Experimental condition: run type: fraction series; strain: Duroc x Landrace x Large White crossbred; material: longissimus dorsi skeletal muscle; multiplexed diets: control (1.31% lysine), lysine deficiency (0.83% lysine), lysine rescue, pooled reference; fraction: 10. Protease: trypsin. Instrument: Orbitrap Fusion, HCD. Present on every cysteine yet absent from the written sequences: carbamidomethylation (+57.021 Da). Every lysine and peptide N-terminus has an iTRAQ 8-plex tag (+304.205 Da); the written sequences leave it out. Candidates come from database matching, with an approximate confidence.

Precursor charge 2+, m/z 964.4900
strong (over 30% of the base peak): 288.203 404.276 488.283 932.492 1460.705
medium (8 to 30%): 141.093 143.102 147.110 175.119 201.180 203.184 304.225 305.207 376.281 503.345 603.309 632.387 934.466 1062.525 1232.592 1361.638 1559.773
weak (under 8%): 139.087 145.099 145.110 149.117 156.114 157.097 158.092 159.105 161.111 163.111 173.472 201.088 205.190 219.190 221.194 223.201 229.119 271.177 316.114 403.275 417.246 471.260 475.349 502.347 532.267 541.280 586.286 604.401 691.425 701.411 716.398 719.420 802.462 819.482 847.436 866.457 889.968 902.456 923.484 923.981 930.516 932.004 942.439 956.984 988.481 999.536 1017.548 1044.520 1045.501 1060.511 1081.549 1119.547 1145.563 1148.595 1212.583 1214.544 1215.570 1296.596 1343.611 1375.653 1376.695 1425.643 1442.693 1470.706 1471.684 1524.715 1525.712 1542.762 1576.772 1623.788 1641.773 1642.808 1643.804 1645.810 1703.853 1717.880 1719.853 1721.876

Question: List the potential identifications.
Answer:
  VVESM(+15.99)QSMLDAEIR [confident, 99%]

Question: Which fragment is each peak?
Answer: y1-NH3 158.092, y1 175.119, internal AE 201.088, internal VE 229.119, y2-NH3 271.177, y2 288.203, internal DAE 316.114, a1 376.281, b1 404.276, y3 417.246, y4-NH3 471.260, a2 475.349, y4 488.283, b2 503.345, y5-NH3 586.286, y5 603.309, a3 604.401, b3 632.387, a4 691.425, b4-H2O 701.411, y6 716.398, b4 719.420, b5-CH4SO 802.462, y7 847.436, b5 866.457, b6-CH4SO 930.516, precursor-CH4SO^2 932.492, y8 934.466, b7-CH4SO 1017.548, y9-H2O 1044.520, y9-NH3 1045.501, y9 1062.525, b7 1081.549, y10-CH4SO 1145.563, b8-CH4SO 1148.595, b8 1212.583, y11-CH4SO 1232.592, y11 1296.596, y12-CH4SO 1361.638, b10-CH4SO 1376.695, y12 1425.643, y13-CH4SO 1460.705, y13 1524.715, y13 iso1 1525.712